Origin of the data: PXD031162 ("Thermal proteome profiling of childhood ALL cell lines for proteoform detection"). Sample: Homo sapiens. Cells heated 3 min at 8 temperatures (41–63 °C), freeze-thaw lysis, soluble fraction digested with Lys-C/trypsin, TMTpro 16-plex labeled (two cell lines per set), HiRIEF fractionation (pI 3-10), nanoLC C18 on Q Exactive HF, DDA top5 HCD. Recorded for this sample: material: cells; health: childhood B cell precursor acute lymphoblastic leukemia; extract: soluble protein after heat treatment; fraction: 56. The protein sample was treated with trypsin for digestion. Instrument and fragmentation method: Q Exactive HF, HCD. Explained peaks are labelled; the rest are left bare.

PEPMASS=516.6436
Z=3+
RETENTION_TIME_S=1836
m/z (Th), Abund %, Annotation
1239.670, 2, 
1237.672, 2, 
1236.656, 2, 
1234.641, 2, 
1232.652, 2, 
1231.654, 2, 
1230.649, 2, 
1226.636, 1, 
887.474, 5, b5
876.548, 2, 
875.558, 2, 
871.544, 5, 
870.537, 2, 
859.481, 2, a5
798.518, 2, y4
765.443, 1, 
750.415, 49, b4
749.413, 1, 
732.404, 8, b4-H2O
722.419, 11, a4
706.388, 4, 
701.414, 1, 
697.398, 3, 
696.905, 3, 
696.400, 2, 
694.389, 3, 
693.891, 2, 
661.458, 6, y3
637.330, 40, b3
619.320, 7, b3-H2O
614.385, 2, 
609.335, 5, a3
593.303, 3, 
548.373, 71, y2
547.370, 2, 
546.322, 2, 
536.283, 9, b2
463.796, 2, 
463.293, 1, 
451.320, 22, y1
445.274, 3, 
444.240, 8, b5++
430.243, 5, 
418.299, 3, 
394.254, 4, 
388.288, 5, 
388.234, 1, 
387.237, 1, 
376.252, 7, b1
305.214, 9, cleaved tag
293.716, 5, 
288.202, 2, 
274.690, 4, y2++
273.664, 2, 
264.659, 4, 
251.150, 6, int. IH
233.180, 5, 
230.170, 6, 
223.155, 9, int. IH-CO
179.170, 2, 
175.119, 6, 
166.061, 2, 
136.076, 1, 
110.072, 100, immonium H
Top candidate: [TMTpro]-AC[Carbamidomethyl]TIHLPK[TMTpro]
Posterior probability: 0.99
Alternatives: -
Elemental formula: C57[13C]14H120N14[15N]4O17S
Precursor mass error: -3.9 ppm
Backbone bonds with an ion: 7 of 7
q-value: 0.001
Taxon: Homo sapiens
Neutral mass: 1546.909 Da